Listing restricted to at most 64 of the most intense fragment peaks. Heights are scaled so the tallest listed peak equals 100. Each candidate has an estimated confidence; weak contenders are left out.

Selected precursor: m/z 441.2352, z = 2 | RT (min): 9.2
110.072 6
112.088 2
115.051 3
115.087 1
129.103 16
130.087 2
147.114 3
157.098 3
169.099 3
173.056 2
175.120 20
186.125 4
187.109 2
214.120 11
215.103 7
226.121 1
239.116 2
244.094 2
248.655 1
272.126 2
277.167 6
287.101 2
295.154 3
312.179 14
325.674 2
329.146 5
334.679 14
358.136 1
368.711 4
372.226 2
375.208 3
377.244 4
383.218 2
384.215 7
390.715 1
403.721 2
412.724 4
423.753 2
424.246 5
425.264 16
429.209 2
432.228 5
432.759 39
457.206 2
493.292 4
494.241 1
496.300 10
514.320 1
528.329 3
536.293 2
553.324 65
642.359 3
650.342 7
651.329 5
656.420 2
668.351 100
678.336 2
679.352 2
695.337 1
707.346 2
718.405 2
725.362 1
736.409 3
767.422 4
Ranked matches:
  GGVDGAIHR	99%
Modified residues: none
Mass error: +4.9 ppm
Matched intensity: 78%
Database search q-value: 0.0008
Peptide ends: one end was not made by the enzyme
Order not fixed by the main ion series: none
Annotated peaks:
110.072 6 imm. H
112.088 2 imm. R-NH3
115.051 3 b2
115.087 1 ?
129.103 16 int(GV-CO)
130.087 2 ?
147.114 3 ?
157.098 3 int(GV)
169.099 3 ?
173.056 2 int(DG)
175.120 20 y1
186.125 4 a3
187.109 2 int(VD-CO)
214.120 11 b3
215.103 7 int(VD)
226.121 1 ?
239.116 2 ?
244.094 2 int(DGA)
248.655 1 y4++
272.126 2 int(GVD)
277.167 6 y5++
287.101 2 ?
295.154 3 y2-NH3
312.179 14 y2
325.674 2 y6-H2O++
329.146 5 b4
334.679 14 y6++
358.136 1 ?
368.711 4 ?
372.226 2 ?
375.208 3 y7-H2O++
377.244 4 ?
383.218 2 ?
384.215 7 y7++
390.715 1 ?
403.721 2 y8-H2O++
412.724 4 y8++
423.753 2 ?
424.246 5 ?
425.264 16 y3
429.209 2 a6
432.228 5 prec-H2O++
432.759 39 ?
457.206 2 b6
493.292 4 ?
494.241 1 ?
496.300 10 y4
514.320 1 ?
528.329 3 ?
536.293 2 y5-NH3
553.324 65 y5
642.359 3 ?
650.342 7 y6-H2O
651.329 5 y6-NH3
656.420 2 ?
668.351 100 y6
678.336 2 ?
679.352 2 a8
695.337 1 ?
707.346 2 b8
718.405 2 ?
725.362 1 ?
736.409 3 ?
767.422 4 y7

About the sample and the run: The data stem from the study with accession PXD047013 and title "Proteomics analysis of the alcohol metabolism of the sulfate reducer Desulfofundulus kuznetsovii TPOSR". Sample species: Desulfofundulus sp. TPOSR. Recorded for this sample: strain: TPOSR (DSM 110707); genome: GCF_011393055.1; material: cells; treatment: methanol (20 mM) as electron donor; time: mid-exponential phase. Digest: trypsin. MS instrument: Orbitrap Exploris 480 | fragmentation: HCD.